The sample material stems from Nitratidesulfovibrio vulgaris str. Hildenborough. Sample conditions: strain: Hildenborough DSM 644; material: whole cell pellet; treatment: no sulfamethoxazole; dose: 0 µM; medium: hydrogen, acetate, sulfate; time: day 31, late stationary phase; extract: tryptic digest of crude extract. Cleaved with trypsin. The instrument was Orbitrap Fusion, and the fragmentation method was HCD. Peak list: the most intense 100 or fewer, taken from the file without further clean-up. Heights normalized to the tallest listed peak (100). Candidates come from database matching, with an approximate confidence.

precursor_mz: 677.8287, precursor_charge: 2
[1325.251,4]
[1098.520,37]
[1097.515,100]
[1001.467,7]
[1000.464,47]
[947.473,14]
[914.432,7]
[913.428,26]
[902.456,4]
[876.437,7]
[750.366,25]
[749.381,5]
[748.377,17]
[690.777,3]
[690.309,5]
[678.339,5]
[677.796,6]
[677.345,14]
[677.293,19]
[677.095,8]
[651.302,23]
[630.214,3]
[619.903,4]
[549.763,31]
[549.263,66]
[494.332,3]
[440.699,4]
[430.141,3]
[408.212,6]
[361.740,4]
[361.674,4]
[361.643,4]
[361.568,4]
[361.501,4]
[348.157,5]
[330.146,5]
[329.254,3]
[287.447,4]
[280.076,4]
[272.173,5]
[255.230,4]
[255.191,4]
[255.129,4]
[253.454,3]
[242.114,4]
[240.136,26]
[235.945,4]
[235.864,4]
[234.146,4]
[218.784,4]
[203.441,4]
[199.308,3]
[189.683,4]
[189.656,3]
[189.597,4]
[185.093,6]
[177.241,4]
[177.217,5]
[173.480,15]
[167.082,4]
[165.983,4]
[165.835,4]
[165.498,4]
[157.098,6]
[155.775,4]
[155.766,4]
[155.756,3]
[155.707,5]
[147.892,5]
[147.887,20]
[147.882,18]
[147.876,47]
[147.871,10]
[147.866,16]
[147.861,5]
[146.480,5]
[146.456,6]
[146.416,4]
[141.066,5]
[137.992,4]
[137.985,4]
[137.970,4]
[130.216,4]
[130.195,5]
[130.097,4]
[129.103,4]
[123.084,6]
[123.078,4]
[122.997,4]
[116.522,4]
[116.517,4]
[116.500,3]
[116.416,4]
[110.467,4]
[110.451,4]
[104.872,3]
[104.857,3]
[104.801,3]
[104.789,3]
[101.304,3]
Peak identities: 234.146 y2, 408.212 y4, 651.302 y6, 750.366 y7, 913.428 y8, 1000.464 y9, 1097.515 y10, 549.263 y10²⁺, 129.103 y1-H2O, 141.066 b2-H2O, 240.136 b3-H2O, 157.098 internal PS-CO, 167.082 internal PS-H2O, 185.093 internal PS, 330.146 internal PSY-H2O, 348.157 internal PSY, 690.309 internal PSYVNE, 549.763 y10²⁺+i, 914.432 y8+i, 1001.467 y9+i, 1098.520 y10+i
Proposed peptide: GTVPSYVNESSSK
Match probability: 99%
Modified residues: none
Formula: C57H91N15O23
Matched intensity: 48%
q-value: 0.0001
Protein match: Methyl-accepting chemotaxis protein (DVU_1857, Q72AY3)
Protein positions: 78-90
Measured neutral mass: 1353.643 Da